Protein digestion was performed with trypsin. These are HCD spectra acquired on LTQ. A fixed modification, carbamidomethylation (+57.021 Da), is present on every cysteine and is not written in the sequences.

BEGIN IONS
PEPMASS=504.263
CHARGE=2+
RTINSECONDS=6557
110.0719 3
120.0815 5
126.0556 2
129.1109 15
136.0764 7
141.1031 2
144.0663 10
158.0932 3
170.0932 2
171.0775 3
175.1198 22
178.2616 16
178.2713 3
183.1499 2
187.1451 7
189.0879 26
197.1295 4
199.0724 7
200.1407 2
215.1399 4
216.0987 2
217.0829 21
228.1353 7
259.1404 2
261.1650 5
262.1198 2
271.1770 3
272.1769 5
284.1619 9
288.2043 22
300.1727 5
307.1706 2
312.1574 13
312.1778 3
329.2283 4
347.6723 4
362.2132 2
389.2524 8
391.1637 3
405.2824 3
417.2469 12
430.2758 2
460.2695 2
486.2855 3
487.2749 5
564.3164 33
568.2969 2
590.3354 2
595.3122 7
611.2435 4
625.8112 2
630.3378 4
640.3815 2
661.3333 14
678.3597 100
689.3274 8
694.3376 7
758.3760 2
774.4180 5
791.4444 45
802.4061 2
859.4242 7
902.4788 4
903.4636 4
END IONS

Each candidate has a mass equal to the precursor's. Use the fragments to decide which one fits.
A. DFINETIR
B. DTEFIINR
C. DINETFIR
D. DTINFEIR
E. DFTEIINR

D = DTINFEIR. Series b and y, matched ions: 3 for A, 3 for B, 2 for C, 7 for D and 1 for E.

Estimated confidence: 0.99
Identified fragments:
175.1198	y_1
288.2043	y_2
417.2469	y_3
564.3164	y_4
678.3597	y_5
791.4444	y_6
217.0829	b_2
158.0932	y_1-NH3
271.1770	y_2-NH3
661.3333	y_5-NH3
774.4180	y_6-NH3
199.0724	b_2-H2O
312.1574	b_3-H2O
189.0879	a_2
187.1451	int TI-CO
197.1295	int TI-H2O
200.1407	int IN-CO
215.1399	int TI
228.1353	int IN
262.1198	int NF
391.1637	int NFE
120.0815	immonium F